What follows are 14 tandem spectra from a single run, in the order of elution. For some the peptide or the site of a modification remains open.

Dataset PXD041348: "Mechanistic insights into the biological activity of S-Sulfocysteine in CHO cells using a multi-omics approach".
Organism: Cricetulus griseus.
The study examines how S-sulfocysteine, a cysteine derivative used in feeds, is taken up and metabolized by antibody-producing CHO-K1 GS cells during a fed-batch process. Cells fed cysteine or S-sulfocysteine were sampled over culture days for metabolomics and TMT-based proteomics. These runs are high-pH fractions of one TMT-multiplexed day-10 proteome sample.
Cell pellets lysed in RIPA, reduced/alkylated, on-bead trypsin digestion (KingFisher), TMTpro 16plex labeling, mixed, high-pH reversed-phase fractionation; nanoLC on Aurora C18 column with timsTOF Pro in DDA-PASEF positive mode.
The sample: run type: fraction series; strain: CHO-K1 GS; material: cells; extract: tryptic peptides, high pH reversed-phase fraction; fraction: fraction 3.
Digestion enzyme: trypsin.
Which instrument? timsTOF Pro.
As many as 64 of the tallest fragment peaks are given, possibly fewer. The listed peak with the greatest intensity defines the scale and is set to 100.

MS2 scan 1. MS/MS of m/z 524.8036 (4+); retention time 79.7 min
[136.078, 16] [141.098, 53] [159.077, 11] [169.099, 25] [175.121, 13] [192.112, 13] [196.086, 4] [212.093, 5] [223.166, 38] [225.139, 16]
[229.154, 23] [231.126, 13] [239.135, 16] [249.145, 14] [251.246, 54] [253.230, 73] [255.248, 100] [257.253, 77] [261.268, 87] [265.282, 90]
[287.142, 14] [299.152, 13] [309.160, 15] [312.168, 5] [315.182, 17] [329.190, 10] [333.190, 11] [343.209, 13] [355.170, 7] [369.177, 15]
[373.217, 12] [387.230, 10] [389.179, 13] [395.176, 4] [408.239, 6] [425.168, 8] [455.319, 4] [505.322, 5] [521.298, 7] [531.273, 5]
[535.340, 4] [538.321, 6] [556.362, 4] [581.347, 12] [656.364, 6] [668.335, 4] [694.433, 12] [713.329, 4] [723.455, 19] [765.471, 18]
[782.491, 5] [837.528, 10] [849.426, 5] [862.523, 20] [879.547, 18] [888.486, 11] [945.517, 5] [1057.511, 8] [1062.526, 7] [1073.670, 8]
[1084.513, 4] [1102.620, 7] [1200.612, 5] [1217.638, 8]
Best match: (tmtpro)-TNRPDTLDPALLRPGR (very likely)
Formula: C84[13C]7H155N27[15N]2O27
Calculated mass: 2095.1823 Da
Intensity explained: 13%
Order not shown by the fragments: T1-P4, T6-L7, A10-R13, P14-G15
Fragment ions:
* 175.12 = y1
* 312.17 = y3-NH3
* 329.19 = y3
* 387.23 = b4^2
* 581.35 = y5-NH3
* 694.43 = y6-NH3
* 765.47 = y7-NH3
* 782.49 = y7
* 862.52 = y8-NH3
* 879.55 = y8
* 888.49 = b5
* 1102.62 = b7
* 1200.61 = b8-NH3
* 1217.64 = b8

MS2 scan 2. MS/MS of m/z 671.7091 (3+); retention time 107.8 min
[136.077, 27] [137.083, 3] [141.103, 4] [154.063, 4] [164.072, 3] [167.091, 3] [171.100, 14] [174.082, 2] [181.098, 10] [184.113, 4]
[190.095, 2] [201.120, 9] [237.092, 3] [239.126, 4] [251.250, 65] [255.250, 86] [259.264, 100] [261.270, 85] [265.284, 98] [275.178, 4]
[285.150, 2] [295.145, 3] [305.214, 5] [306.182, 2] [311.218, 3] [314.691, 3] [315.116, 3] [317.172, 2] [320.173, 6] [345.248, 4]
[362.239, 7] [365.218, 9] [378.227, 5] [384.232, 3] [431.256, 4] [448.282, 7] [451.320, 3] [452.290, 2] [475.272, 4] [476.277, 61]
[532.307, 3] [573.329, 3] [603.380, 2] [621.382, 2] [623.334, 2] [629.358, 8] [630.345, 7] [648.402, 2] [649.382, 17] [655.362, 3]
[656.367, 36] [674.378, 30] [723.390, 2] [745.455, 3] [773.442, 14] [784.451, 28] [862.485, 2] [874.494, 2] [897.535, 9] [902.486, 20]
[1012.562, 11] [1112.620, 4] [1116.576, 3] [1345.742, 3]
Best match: (tmtpro)-GNPTVEVDLYT(-h2o)SK(tmtpro) (toss-up) or (tmtpro)-GNPTVEVDLYTS(-h2o)K(tmtpro) (long shot)
The fragments leave the site open.
Fragment ions (best match):
* 136.08 = Imm-Y
* 305.21 = cleaved tag
* 362.24 = b1
* 448.28 = a2
* 451.32 = y1
* 476.28 = b2
* 573.33 = b3
* 603.38 = y3-H2O
* 621.38 = y3
* 656.37 = b4-H2O
* 674.38 = b4
* 745.46 = a5
* 773.44 = b5
* 784.45 = y4
* 874.49 = a6
* 897.54 = y5
* 902.49 = b6
* 1012.56 = y6
* 1116.58 = b8

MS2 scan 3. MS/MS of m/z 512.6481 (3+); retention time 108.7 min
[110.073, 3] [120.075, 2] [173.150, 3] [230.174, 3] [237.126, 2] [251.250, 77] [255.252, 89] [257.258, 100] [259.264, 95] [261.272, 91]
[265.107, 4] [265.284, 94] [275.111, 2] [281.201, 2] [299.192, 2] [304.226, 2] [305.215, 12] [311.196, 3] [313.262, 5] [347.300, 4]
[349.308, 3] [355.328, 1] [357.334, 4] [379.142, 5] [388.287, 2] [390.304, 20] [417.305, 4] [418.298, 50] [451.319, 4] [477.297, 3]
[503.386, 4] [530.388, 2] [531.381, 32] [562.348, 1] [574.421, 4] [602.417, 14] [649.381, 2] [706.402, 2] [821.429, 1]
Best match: (tmtpro)-IIALDGDT(-h2o)K(tmtpro) (toss-up) or (tmtpro)-IIALDGD(-h2o)TK(tmtpro) (long shot)
The fragments leave the site open.
Fragment ions (best match):
* 305.22 = cleaved tag
* 390.30 = a1
* 418.30 = b1
* 451.32 = y1
* 503.39 = a2
* 531.38 = b2
* 574.42 = a3
* 602.42 = b3
* 649.38 = y3
* 706.40 = y4
* 821.43 = y5

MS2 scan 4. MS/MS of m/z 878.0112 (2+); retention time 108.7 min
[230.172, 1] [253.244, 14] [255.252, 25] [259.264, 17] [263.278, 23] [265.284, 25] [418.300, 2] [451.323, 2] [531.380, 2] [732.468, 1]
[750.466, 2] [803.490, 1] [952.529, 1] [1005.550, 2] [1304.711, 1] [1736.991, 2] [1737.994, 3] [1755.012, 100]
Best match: (tmtpro)-LISNASDALDK(tmtpro) (very likely)
Formula: C64[13C]14H133N15[15N]4O25
Calculated mass: 1754.0071 Da
Intensity explained: 51%
Order not shown by the fragments: S3-N4, S6-D7, A8-D10
Fragment ions:
* 418.30 = b1
* 451.32 = y1
* 531.38 = b2
* 732.47 = b4
* 750.47 = y4
* 803.49 = b5
* 952.53 = y6
* 1005.55 = b7
* 1304.71 = b10
* 1755.01 = prec

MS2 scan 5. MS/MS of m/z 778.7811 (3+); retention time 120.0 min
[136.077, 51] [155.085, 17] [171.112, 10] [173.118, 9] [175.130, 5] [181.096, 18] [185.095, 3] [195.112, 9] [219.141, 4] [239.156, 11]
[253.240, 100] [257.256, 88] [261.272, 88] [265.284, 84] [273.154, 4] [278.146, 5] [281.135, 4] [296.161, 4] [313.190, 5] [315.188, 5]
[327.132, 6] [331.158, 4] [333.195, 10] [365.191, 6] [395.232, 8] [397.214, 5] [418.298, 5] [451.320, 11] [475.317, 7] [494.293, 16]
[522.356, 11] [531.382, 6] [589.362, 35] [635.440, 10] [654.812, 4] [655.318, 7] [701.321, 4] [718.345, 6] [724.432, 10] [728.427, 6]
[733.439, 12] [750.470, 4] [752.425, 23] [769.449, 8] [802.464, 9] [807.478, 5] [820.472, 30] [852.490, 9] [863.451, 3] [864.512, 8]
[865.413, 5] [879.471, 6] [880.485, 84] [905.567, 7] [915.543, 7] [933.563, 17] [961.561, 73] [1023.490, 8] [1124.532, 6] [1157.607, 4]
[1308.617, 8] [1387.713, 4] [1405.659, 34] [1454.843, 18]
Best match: (tmtpro)-GINYQPPTVVPGGDLAK(tmtpro) (near certain)
Formula: C94[13C]14H174N22[15N]4O30
Calculated mass: 2333.3240 Da
Intensity explained: 37%
Order not shown by the fragments: G1-I2, P6-V10
Fragment ions:
* 136.08 = Imm-Y
* 296.16 = int. PPT
* 327.13 = int. PGGD
* 451.32 = y1
* 475.32 = b2
* 494.29 = int. PPTVV
* 522.36 = y2
* 589.36 = b3
* 635.44 = y3
* 724.43 = a4
* 733.44 = y4-NH3
* 750.47 = y4
* 752.43 = b4
* 807.48 = y5
* 852.49 = a5
* 863.45 = b5-NH3
* 864.51 = y6
* 880.49 = b5
* 961.56 = y7
* 1454.84 = y12

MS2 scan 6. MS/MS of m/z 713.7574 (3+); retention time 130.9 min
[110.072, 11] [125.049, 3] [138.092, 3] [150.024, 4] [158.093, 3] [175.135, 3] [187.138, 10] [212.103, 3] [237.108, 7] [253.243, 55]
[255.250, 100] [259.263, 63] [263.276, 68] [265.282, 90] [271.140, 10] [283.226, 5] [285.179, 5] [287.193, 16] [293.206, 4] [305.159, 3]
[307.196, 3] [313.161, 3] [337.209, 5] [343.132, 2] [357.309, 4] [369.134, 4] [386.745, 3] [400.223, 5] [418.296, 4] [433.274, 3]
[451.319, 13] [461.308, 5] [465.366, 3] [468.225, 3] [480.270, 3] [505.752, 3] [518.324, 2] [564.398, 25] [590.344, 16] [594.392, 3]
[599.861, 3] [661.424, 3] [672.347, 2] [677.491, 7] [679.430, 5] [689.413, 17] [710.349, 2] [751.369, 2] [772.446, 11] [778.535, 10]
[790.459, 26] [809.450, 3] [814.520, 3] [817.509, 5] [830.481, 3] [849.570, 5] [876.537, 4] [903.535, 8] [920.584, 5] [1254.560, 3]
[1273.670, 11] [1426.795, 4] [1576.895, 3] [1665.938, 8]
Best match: (tmtpro)-IGDVTITNDGATILK(tmtpro) (near certain)
Formula: C82[13C]14H165N19[15N]4O30
Calculated mass: 2138.2444 Da
Intensity explained: 21%
Order not shown by the fragments: G2-D3, T7-G10
Fragment ions:
* 418.30 = b1
* 451.32 = y1
* 564.40 = y2
* 590.34 = b3
* 677.49 = y3
* 689.41 = b4
* 772.45 = b5-H2O
* 778.54 = y4
* 790.46 = b5
* 849.57 = y5
* 903.54 = b6
* 1273.67 = b10-NH3

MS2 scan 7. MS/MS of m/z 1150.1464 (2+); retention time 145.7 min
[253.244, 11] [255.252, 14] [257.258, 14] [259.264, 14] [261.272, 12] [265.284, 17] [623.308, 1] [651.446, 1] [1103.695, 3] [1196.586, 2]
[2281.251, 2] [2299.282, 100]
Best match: (tmtpro)-C(cam)GTPEYLAPEIILSK(tmtpro) (toss-up)
Fragment ions:
* 623.31 = b3
* 651.45 = y3
* 1103.70 = y7
* 1196.59 = b8
* 2299.28 = prec

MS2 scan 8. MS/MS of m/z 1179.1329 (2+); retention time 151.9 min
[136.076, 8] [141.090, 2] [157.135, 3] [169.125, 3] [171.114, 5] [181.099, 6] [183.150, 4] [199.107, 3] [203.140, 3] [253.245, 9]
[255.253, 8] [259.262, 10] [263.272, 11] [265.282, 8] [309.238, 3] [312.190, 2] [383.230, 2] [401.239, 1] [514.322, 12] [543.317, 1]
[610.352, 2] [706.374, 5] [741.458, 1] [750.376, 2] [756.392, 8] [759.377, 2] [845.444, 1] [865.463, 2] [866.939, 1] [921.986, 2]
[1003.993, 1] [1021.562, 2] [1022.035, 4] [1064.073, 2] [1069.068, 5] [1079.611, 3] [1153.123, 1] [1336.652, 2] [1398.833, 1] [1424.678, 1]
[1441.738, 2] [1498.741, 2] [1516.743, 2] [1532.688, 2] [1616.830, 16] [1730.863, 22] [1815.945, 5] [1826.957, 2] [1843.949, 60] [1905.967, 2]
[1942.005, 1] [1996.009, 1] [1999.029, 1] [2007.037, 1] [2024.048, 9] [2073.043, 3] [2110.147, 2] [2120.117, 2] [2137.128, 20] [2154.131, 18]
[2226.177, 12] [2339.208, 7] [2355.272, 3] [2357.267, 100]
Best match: (tmtpro)-ADHQPLTEASYVNLPTIAL (likely)
Fragment ions:
* 136.08 = Imm-Y
* 171.11 = int. PT-CO
* 181.10 = int. PT-H2O
* 199.11 = int. PT
* 203.14 = y2
* 312.19 = int. PLT
* 383.23 = int. PTIA
* 514.32 = y5
* 741.46 = y7
* 750.38 = b11-H2O^2
* 756.39 = b4
* 759.38 = b11^2
* 1069.07 = b17-H2O^2
* 1616.83 = b12
* 1730.86 = b13
* 1815.95 = a14
* 1826.96 = b14-NH3
* 1843.95 = b14
* 2024.05 = b16-H2O
* 2137.13 = b17-H2O
* 2226.18 = b18
* 2357.27 = prec

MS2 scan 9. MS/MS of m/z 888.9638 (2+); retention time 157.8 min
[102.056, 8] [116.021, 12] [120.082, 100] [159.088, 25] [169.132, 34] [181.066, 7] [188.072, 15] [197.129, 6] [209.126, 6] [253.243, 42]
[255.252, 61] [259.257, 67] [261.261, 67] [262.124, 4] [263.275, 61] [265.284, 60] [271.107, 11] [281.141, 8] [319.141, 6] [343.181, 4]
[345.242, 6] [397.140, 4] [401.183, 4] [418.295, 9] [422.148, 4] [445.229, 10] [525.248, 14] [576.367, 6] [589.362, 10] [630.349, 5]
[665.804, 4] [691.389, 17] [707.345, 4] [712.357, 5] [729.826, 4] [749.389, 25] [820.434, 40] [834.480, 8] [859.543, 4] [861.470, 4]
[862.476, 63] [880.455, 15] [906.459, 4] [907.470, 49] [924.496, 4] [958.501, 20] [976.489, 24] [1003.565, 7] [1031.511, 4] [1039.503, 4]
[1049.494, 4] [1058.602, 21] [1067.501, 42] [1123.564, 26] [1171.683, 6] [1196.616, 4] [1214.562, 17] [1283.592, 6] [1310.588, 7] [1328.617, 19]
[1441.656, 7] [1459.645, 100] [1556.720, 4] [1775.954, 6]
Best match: (tmtpro)-GQVC(cam)LPVISAENW (toss-up)
Fragment ions:
* 102.06 = Imm-E
* 319.14 = y2
* 589.36 = b3
* 749.39 = b4
* 834.48 = a5
* 862.48 = b5
* 880.46 = prec-NH3^2
* 1058.60 = b7
* 1171.68 = b8

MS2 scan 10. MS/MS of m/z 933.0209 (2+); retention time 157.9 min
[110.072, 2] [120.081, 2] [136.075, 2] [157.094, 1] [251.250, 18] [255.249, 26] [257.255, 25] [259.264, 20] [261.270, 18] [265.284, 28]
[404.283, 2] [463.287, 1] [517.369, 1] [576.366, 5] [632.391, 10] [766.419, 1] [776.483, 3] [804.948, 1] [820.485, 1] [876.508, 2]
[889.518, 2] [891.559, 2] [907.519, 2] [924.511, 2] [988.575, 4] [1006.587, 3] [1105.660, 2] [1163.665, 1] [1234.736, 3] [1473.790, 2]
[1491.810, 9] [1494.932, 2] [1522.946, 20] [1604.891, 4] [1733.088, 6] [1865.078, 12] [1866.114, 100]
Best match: (tmtpro)-ASIPFSVVGSNQLIE (very likely)
Formula: C78[13C]7H138N18[15N]2O26
Calculated mass: 1864.0267 Da
Intensity explained: 11%
Order not shown by the fragments: A1-S2, P4-F5, G9-Q12, I14-E15
Fragment ions:
* 120.08 = Imm-F
* 463.29 = b2
* 576.37 = b3
* 820.49 = b5
* 907.52 = b6
* 924.51 = prec-NH3^2
* 988.58 = b7-H2O
* 1006.59 = b7
* 1105.66 = b8
* 1473.79 = b12-H2O
* 1491.81 = b12
* 1604.89 = b13

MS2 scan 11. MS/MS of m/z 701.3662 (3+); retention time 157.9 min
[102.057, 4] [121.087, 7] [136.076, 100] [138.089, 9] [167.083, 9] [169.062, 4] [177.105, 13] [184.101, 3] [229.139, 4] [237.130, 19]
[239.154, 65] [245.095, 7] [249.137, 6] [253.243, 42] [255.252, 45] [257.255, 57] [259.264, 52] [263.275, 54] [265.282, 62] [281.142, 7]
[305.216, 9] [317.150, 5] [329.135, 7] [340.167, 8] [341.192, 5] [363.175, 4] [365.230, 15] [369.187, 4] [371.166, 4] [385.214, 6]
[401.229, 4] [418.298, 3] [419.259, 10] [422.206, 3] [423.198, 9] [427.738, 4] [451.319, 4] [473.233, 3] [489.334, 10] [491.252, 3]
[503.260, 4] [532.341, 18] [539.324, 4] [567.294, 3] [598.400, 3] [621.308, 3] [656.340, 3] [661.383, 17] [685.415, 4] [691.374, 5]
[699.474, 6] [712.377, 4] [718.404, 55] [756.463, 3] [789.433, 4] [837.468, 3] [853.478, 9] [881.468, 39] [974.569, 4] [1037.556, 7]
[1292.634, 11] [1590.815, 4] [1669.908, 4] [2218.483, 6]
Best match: (tmtpro)-NLEGYVGFANLPNQVY (toss-up)
Fragment ions:
* 136.08 = Imm-Y
* 305.22 = cleaved tag
* 419.26 = b1
* 532.34 = b2
* 661.38 = b3
* 718.40 = b4
* 853.48 = a5
* 881.47 = b5
* 1037.56 = b7

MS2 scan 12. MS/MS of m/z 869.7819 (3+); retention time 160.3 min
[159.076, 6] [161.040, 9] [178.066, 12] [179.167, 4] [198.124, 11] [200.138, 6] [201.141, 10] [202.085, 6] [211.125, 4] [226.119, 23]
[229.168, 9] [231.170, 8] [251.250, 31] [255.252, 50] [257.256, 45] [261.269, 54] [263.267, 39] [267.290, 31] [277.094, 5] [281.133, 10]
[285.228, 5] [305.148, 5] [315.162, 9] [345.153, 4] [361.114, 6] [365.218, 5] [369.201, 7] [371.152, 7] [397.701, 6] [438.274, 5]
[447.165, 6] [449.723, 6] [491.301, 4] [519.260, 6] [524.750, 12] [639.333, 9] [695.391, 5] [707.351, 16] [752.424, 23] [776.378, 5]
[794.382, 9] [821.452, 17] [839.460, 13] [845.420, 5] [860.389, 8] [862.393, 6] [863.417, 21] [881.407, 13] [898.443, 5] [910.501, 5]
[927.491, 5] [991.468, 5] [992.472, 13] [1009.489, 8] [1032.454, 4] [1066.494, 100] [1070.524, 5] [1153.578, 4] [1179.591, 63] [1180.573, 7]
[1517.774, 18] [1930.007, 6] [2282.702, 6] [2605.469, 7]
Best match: (tmtpro)-EGTDSSQGIPQLVSNISAC(cam)QVI (very likely)
Formula: C103[13C]7H184N28[15N]2O40S
Calculated mass: 2606.3182 Da
Intensity explained: 31%
Order not shown by the fragments: E1-D4, P10-L12, V13-A18, C19-Q20, V21-I22
Fragment ions:
* 231.17 = y2
* 447.17 = int. SAC(cam)Q
* 519.26 = y4
* 707.35 = b4
* 776.38 = b5-H2O
* 794.38 = b5
* 863.42 = b6-H2O
* 881.41 = b6
* 1009.49 = b7
* 1066.49 = b8
* 1179.59 = b9
* 1517.77 = b12

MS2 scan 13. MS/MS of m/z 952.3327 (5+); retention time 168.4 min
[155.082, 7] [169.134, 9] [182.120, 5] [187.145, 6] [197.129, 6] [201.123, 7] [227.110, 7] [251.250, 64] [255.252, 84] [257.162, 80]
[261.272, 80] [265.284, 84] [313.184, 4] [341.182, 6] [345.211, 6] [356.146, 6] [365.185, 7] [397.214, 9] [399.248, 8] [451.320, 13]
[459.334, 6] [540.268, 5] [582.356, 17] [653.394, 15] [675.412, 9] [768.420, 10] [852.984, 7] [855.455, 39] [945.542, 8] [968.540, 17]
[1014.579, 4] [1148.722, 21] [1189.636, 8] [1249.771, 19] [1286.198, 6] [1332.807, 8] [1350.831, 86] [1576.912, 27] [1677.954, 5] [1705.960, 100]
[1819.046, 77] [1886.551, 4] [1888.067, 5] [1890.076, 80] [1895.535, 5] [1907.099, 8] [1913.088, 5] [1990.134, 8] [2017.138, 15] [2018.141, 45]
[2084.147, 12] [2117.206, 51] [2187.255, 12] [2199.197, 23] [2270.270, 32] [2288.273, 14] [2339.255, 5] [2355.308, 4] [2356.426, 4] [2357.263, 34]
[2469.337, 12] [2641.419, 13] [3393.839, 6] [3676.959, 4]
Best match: (tmtpro)-QSK(tmtpro)PVTTP(ox)EEIAQVATISAN(-nh3)GDK(tmtpro)DIGNIISDAMK(tmtpro) (toss-up)
Fragment ions:
* 313.18 = int. IAQ
* 451.32 = y1
* 582.36 = y2
* 653.39 = y3
* 768.42 = y4
* 855.46 = y5
* 968.54 = y6
* 1014.58 = y13^2
* 1148.72 = b5
* 1249.77 = b6
* 1332.81 = b7-H2O
* 1350.83 = b7
* 1886.55 = b28-H2O^2
* 1888.07 = b12-H2O
* 1895.54 = b28^2
* 1913.09 = y12
* 2017.14 = b13-NH3
* 2288.27 = b16-NH3
* 3676.96 = b27

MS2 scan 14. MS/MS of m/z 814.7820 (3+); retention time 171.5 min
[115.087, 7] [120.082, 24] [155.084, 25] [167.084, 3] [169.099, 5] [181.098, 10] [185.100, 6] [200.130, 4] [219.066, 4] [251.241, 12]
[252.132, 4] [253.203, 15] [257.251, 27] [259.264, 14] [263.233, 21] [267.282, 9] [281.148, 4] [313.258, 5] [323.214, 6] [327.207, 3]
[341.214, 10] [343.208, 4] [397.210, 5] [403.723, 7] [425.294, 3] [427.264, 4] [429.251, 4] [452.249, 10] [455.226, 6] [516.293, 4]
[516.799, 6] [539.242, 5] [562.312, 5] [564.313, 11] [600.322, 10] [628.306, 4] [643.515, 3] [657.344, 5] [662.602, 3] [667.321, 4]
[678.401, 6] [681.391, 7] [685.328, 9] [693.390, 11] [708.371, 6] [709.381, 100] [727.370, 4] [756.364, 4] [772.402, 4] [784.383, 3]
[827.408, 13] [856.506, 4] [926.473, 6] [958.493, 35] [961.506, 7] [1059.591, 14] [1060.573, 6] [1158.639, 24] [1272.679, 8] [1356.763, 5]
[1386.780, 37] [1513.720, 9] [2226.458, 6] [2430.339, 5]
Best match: (tmtpro)-EAGFPPGVVNIVPGFGPTAGAAI (very likely)
Formula: C108[13C]7H177N25[15N]2O31
Calculated mass: 2441.3279 Da
Intensity explained: 34%
Order not shown by the fragments: E1-G3, P5-V9, I11-V12, P13-F15, P17-I23
Fragment ions:
* 120.08 = Imm-F
* 252.13 = int. PPG
* 562.31 = b3
* 564.31 = int. PPGVVN
* 600.32 = y7
* 657.34 = y8
* 709.38 = b4
* 958.49 = y11
* 1158.64 = b9
* 1272.68 = b10